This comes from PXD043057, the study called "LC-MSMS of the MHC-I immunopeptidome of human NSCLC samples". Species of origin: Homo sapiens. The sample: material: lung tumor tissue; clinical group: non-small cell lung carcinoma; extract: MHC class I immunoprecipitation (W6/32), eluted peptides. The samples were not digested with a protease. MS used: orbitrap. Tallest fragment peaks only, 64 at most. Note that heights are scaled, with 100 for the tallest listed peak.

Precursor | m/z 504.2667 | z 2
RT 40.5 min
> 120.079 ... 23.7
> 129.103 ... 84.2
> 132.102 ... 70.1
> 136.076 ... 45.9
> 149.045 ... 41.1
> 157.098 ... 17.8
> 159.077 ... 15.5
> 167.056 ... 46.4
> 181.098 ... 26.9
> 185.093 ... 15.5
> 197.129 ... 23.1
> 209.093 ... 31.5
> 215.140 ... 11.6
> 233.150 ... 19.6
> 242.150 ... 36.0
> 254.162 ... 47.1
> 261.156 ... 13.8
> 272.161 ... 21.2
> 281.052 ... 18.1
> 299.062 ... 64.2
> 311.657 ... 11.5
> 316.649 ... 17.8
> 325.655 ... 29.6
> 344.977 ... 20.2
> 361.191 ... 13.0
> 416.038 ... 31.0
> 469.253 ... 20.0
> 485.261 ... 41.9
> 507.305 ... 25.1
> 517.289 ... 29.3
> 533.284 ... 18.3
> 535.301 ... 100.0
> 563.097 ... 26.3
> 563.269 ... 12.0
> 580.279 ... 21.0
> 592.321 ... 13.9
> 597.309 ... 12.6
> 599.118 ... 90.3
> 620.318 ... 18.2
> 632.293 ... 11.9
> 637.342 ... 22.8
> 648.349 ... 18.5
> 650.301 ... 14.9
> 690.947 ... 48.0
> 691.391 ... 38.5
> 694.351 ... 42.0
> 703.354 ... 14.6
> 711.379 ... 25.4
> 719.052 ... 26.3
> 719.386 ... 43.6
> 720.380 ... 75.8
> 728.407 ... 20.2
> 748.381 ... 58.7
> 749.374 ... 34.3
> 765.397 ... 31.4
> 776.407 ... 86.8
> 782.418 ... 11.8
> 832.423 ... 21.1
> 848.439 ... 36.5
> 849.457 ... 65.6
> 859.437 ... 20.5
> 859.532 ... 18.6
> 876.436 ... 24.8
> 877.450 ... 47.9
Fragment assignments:
m/z 132.10: y1+ +L
m/z 728.41: y6+
m/z 209.09: b2+ +[-17.0265]-QP
m/z 533.28: b5+ +APR
m/z 620.32: b6+ +S
m/z 748.38: b7+ +Q
m/z 876.44: b8+ +Q
m/z 242.15: y2-H2O+
m/z 711.38: y6-NH3+
m/z 782.42: y7-NH3+
m/z 181.10: a2+
m/z 592.32: a6+
m/z 720.38: a7+
m/z 848.44: a8+
Assignment: [-17.0265]-QPAPRSQQL (very likely)
Modified residues: cyclisation to pyroglutamate on the N-terminus
Precursor error: -0.7 ppm
Cleavages seen: 6 of 8
Likely interfering peptide: RPPPSPSGTL, 2+, precursor 504.78. Ions: y2+ 233.15, b2+ 254.16, b5+ 535.30, b7+ 719.39, b8+ 776.41, b9+ 877.45